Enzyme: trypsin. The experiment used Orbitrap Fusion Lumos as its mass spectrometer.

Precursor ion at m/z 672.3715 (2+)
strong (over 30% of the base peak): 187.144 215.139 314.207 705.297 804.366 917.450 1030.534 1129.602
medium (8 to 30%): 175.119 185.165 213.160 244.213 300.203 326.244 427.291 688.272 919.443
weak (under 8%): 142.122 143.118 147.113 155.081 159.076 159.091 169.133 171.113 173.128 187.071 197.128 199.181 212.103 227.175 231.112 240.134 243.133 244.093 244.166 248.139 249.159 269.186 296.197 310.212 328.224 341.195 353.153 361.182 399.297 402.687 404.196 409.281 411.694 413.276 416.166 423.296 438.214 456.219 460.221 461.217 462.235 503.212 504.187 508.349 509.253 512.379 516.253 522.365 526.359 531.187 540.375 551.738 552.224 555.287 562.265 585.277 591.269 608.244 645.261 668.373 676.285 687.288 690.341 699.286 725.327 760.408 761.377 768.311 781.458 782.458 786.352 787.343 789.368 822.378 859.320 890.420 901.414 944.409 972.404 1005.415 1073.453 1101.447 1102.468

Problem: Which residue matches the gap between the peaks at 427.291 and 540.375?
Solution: The separation is 113.084, consistent with leucine or isoleucine (L/I) at residue mass 113.084.

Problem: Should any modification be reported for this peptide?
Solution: Yes, report carbamidomethylation on C9.

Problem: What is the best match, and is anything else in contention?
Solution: {"TIVIIVPSC(cam)GER": "99%"}

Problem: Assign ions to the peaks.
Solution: 705.297 -> y6+, 215.139 -> b2+, 187.144 -> a2+, 917.450 -> y8+, 314.207 -> b3+, 804.366 -> y7+, 1030.534 -> y9+, 1129.602 -> y10+, 427.291 -> b4+, 213.160 -> int. IV, 185.165 -> int. IV-CO, 175.119 -> y1+, 326.244 -> int. IVI, 688.272 -> y6-NH3+, 227.175 -> int. II, 197.128 -> b2-H2O+, 409.281 -> b4-H2O+, 199.181 -> int. II-CO, 353.153 -> y6++, 399.297 -> a4+, 540.375 -> b5+, 296.197 -> b3-H2O+, 522.365 -> b5-H2O+, 310.212 -> int. IVP, 608.244 -> y5+, 787.343 -> y7-NH3+, 687.288 -> y6-H2O+, 187.071 -> int. GE, 531.187 -> int. PSC(cam)GE, 402.687 -> y7++, 786.352 -> y7-H2O+, 504.187 -> y4-NH3+, 423.296 -> int. IIVP, 159.076 -> int. GE-CO, 361.182 -> y3+, 512.379 -> a5+

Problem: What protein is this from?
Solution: Cysteine synthase A, putative (EHI_160930, A0A8U0WQ22), residues 301 to 312; the same sequence is also encoded elsewhere (other genes: 2).

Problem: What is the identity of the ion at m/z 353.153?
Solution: m/z 353.153 is due to y6++, that is, the last 6 residues (PSCGER), charge 2+.

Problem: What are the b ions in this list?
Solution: b2, b3, b4 and b5.

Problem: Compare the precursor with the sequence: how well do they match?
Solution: Since the calculated m/z is 672.3712, the error works out to +0.4 ppm.